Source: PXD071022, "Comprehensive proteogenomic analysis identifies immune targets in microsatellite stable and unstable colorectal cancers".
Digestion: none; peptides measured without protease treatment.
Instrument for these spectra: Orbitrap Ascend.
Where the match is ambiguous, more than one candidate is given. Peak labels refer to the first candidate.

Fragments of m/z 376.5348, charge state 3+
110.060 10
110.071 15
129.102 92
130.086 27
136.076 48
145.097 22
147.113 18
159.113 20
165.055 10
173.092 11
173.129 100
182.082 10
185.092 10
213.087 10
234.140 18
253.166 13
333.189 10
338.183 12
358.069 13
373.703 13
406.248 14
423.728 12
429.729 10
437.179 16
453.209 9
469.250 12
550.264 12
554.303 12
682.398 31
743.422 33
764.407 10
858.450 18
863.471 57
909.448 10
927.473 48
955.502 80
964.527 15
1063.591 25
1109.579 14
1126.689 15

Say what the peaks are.
m/z 147.113: y1
m/z 406.248: y3
m/z 743.422: y6
m/z 858.450: y7
m/z 429.729: y7++
m/z 955.502: y8
m/z 173.092: b2
m/z 129.102: y1-H2O
m/z 130.086: y1-NH3
m/z 469.250: y8-H2O++
m/z 145.097: a2
m/z 338.183: internal SHI
m/z 437.179: internal PDSH
m/z 453.209: internal DSHI
m/z 550.264: internal PDSHI
m/z 110.071: imm(H)

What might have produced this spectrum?
ATPDSHIMKK
Estimated probability: 99%

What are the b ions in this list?
b2.

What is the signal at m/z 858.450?
m/z 858.450 is y7: the last 7 residues (DSHIMKK), charge 1+.

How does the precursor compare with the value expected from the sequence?
The computed m/z is 376.5341; the error is therefore +1.9 ppm.

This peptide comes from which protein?
Cobalamin trafficking protein CblD (MMADHC, Q9H3L0), residues 283 to 292.